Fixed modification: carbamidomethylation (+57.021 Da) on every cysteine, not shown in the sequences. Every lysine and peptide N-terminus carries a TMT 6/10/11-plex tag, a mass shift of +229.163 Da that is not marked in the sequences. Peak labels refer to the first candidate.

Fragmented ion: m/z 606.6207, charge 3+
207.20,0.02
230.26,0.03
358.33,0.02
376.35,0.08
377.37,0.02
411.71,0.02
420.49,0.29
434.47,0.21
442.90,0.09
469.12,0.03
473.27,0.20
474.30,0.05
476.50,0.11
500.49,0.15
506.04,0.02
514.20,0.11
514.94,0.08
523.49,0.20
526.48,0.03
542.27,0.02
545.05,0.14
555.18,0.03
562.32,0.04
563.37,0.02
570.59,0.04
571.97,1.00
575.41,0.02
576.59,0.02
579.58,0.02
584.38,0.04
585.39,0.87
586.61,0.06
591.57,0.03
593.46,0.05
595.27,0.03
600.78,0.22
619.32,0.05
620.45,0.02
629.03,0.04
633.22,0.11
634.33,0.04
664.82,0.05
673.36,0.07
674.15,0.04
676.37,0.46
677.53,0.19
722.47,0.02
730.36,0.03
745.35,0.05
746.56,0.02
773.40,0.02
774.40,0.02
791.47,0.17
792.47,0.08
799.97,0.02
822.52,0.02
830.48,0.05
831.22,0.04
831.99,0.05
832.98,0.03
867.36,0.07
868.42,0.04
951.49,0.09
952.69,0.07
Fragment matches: 376.35 [y1] | 562.32 [y2] | 619.32 [y3] | 676.37 [y4] | 791.47 [y5] | 951.49 [y6] | 476.50 [y6 2+] | 545.05 [y7 2+] | 593.46 [y8 2+] | 673.36 [y9 2+] | 473.27 [b2] | 633.22 [b3] | 730.36 [b4] | 867.36 [b5] | 434.47 [b5 2+] | 514.20 [b6 2+] | 571.97 [b7 2+] | 377.37 [y1 isotope] | 474.30 [b2 isotope] | 563.37 [y2 isotope] | 620.45 [y3 isotope] | 634.33 [b3 isotope] | 677.53 [y4 isotope] | 792.47 [y5 isotope] | 868.42 [b5 isotope] | 952.69 [y6 isotope]
Best candidate: QDCPHCN[+0.9840]GGWK
Certainty: high
Other contenders: -
Molecular formula: C71[13C]8H118N20[15N]2O23S2
Calculated mass: 1816.8391 Da
Share of listed intensity explained: 55%
Backbone bonds with an ion: 9 of 10
Protein: Histidine kinase (PAPYR_703, A0ABQ8UZ95)
Location: 319-329
Species: Paratrimastix pyriformis
Measured neutral mass: 1816.840 Da

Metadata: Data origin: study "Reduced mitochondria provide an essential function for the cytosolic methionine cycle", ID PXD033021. organism=Paratrimastix pyriformis. Recorded for this sample: material: cells; tmt channels: differential centrifugation subcellular fractions (LOPIT). enzyme=trypsin. Recorded with CID fragmentation (instrument: Orbitrap Fusion). The fragment scans are low resolution (about ±0.5 m/z).